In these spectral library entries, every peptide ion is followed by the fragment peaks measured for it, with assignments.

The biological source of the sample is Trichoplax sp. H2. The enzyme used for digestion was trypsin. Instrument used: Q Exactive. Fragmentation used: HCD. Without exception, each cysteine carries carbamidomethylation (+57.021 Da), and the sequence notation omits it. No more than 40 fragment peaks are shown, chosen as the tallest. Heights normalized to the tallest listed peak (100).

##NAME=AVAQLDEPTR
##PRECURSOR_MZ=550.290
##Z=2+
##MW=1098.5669
Product m/z,Intensity,label
143.118,100.0,a2
129.102,75.7,
110.072,73.9,
171.112,56.5,b2
86.097,51.2,immonium L/I
84.081,50.3,
173.128,43.4,
617.289,39.4,y5
730.375,38.2,y6
200.103,37.2,
288.203,34.3,
209.139,34.0,
175.118,27.6,y1
770.433,27.1,
147.112,27.0,
216.134,25.4,
502.261,25.1,y4
96.758,23.5,
929.467,21.6,y8
130.086,19.3,
84.045,19.1,immonium E-18
237.135,18.2,
173.092,18.1,
329.218,17.2,
373.219,15.8,y3
420.713,15.8,y7-18(2+)
101.071,15.5,immonium Q
183.076,15.0,
136.075,9.6,
769.430,9.4,
102.055,9.2,immonium E
89.071,9.0,
87.056,8.6,
242.151,7.8,b3
145.097,6.9,
218.150,6.9,
201.123,6.8,
120.081,6.6,
312.213,6.5,
244.164,6.2,
END
Conf.: 0.99

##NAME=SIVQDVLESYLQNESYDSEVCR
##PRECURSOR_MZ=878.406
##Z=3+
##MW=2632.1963
Product m/z,Intensity,label
173.128,100.0,a2
136.075,99.2,immonium Y
201.123,93.5,b2
1015.414,81.0,y8
765.321,70.4,y6
650.285,56.6,y5
175.118,47.1,y1
343.160,44.3,internal VQD
928.376,37.3,y7
1258.498,36.3,y10
335.149,34.9,y2
673.398,20.2,
226.081,19.3,
487.267,18.4,
242.149,16.3,internal LQ
243.133,16.1,internal LE
244.091,15.9,internal QD
129.101,15.3,
642.342,15.1,b6
525.268,14.4,b5-18
1386.554,14.1,y11
228.133,13.0,internal VQ
251.102,12.8,internal SY
300.190,12.2,b3
157.133,11.9,
243.109,11.5,internal QN
1499.628,11.5,y12
434.215,11.3,y3
1026.577,10.3,
424.220,9.9,
851.870,9.9,
755.434,9.3,b7
428.254,9.2,b4
256.145,9.2,
637.292,8.9,
442.232,8.8,
147.112,8.7,
273.195,8.7,
544.810,8.6,
130.085,8.5,
END
Conf.: 0.99

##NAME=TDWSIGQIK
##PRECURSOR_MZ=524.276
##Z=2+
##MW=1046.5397
Product m/z,Intensity,label
86.097,100.0,immonium L/I
261.972,48.8,
159.091,40.5,immonium W
201.123,33.6,
331.208,29.1,
444.292,24.4,
645.392,23.0,y6
175.119,20.9,
559.318,18.5,
217.081,16.9,b2
74.061,16.3,a1
199.180,15.6,
129.102,15.0,y1-18
189.087,13.4,a2
538.262,12.9,
147.113,12.8,y1
445.276,12.7,y4
102.055,12.4,
120.081,12.3,
171.076,11.3,
393.211,11.0,
173.092,10.4,
84.045,10.4,immonium Q-17
84.081,9.7,immonium K-17
136.075,9.6,
186.088,9.4,
169.097,9.1,
831.472,8.8,y7
155.081,8.7,
215.139,8.5,
130.087,8.3,y1-17
249.124,7.9,
848.272,7.7,
467.258,7.5,
372.159,7.4,
260.196,6.9,y2
404.993,6.9,
231.112,6.5,
183.076,6.0,
274.186,6.0,
END
Conf.: 0.99

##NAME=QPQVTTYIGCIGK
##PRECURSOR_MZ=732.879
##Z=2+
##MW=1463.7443
Product m/z,Intensity,label
723.872,100.0,prec-18(2+)
337.150,99.2,b3-17
1012.509,50.1,y9
208.108,41.5,b2-18
204.134,40.6,y2
534.269,36.9,y5
911.462,22.4,y8
810.414,21.9,y7
647.354,20.4,y6
408.223,17.0,
317.217,15.9,y3
129.102,15.1,y1-18
200.139,14.9,internal QV-28
436.219,14.4,b4-17
1239.635,13.4,y11
1111.579,12.9,y10
537.267,12.5,b5-17
183.112,12.3,
101.071,10.7,a1
209.092,10.3,b2-17
1130.531,10.3,b10-18
147.113,9.6,y1
602.292,8.5,
186.123,8.0,y2-18
620.304,7.7,
477.248,7.6,y4
1243.600,7.5,b11-18
519.257,7.0,
800.390,6.4,b7-18
226.118,5.8,b2
1222.600,5.8,y11-17
311.170,5.8,
182.128,5.6,
181.097,5.3,
191.081,5.3,
136.076,5.1,immonium Y
312.155,4.9,
1039.506,4.9,
970.491,4.8,b9-18
228.133,4.7,internal QV
END
Conf.: 0.99

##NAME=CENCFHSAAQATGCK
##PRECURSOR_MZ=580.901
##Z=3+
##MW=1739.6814
Product m/z,Intensity,label
370.688,100.0,
931.447,66.7,
129.102,66.7,y1-18
133.043,63.4,a1
262.085,46.9,a2
893.412,42.7,y9
149.044,39.3,
476.999,38.5,
230.113,37.1,internal SAA
465.212,34.5,y4
741.366,33.0,
643.313,21.8,
147.112,21.3,y1
740.369,21.0,
199.053,19.0,
387.168,18.9,
364.164,18.6,y3
216.133,16.1,
689.322,15.7,
536.247,15.4,y5
307.145,15.2,y2
717.800,14.8,y13-17(2+)
120.081,14.7,immonium F
515.737,14.4,y10(2+)
431.237,11.4,
175.119,10.8,
290.079,10.6,b2
664.308,10.6,y6
535.304,10.4,
1631.241,10.3,
654.767,10.2,
195.076,10.0,
199.071,9.9,
130.086,9.8,y1-17
262.114,9.3,
359.156,9.2,
181.062,8.9,
133.655,8.5,
230.774,8.3,
186.058,8.0,
END
Conf.: 0.99